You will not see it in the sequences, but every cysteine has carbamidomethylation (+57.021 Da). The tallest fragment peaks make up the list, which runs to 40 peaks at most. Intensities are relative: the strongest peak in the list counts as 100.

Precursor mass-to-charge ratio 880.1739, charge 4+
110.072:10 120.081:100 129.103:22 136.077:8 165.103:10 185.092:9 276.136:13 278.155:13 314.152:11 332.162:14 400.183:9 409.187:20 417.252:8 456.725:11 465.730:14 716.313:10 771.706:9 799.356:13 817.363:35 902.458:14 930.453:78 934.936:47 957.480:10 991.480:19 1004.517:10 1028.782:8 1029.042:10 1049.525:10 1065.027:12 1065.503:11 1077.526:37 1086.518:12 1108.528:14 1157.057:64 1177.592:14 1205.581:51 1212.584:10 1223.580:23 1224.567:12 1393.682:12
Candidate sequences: {"[Delta:H(2)C(2)]-FRCPETLFQPSFIGMESAGIHETTYNSIMK": "speculative, 30%"}
Matched peaks: 120.081 is imm. F; 930.453 is b7; 1157.057 is y21 2+; 1205.581 is b9; 934.936 is y17 2+; 1077.526 is b8; 817.363 is b6; 1223.580 is y10; 129.103 is y1-H2O; 409.187 is b6 2+; 991.480 is y18 2+; 902.458 is a7; 332.162 is internal-PSF; 1108.528 is y20 2+; 465.730 is b7 2+; 1177.592 is a9; 276.136 is internal-FQ; 278.155 is y2; 799.356 is b6-H2O; 1393.682 is y12; 1086.518 is y9; 456.725 is b7-H2O 2+; 314.152 is internal-PSF-H2O; 957.480 is y8; 1049.525 is a8; 1212.584 is y22-NH3 2+; 716.313 is b5; 110.072 is imm. H; 771.706 is y21 3+; 400.183 is b6-H2O 2+; 185.092 is internal-PS; 136.077 is imm. Y

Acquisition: Species listed for the study: Anolis carolinensis and Pogona vitticeps. Sample conditions: material: back skin. The digestion used trypsin. Mass spectrometer: Orbitrap Exploris 480. Fragmentation method: HCD.